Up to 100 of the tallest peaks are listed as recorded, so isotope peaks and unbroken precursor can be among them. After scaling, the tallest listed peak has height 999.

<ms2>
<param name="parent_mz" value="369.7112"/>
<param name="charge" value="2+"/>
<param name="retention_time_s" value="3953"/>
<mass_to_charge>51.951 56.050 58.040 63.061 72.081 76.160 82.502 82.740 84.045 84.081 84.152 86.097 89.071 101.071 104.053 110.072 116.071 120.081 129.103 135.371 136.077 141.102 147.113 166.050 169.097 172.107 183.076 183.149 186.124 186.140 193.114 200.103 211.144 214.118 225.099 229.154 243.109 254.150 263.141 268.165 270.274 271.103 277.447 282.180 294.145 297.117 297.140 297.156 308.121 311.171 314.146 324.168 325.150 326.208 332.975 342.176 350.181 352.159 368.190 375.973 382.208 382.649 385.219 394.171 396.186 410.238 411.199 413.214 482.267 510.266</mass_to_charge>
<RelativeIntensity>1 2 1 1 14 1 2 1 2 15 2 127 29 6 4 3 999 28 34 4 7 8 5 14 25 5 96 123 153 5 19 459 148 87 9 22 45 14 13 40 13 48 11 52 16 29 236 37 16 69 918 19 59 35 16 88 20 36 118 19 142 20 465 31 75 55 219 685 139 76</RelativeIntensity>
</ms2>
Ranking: {"AQNVPLP": "good, 95%"}
Mods: none | Elemental formula: C33H55N9O10 | Calculated mass: 737.4072 Da | Error: +0.9 ppm | Matched intensity: 73% | Source protein: Alpha-2-HS-glycoprotein (Ahsg, P29699) | Protein positions: 188-194 | Species: Mus musculus | Precursor neutral mass: 737.408 Da | Order not fixed by the main ion series: A1-Q2
Matched peaks: 116.071 (y1), 314.146 (b3), 413.214 (b4), 385.219 (a4), 200.103 (b2), 186.124 (internal NV-CO), 211.144 (y2-H2O), 86.097 (Imm-L/I), 183.076 (b2-NH3), 342.176 (internal QNV), 214.118 (internal NV), 510.266 (b5), 396.186 (b4-NH3), 311.171 (internal NVP), 243.109 (internal QN), 326.208 (y3), 297.117 (b3-NH3), 229.154 (y2), 72.081 (Imm-V), 101.071 (Imm-Q), 172.107 (a2), 84.045 (Imm-Q-NH3)

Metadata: The specimen is from Mus musculus. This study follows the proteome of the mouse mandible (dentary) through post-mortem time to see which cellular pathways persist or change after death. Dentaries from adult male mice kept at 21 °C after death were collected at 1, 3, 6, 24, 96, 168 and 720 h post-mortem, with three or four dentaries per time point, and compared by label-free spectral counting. Conditions of this sample: strain: CBB6F1; material: mandible (dentary); genotype: wild type; treatment: post-mortem at 21 °C; time: 24 h post-mortem. enzyme=trypsin. Mass spectrometer: Q Exactive.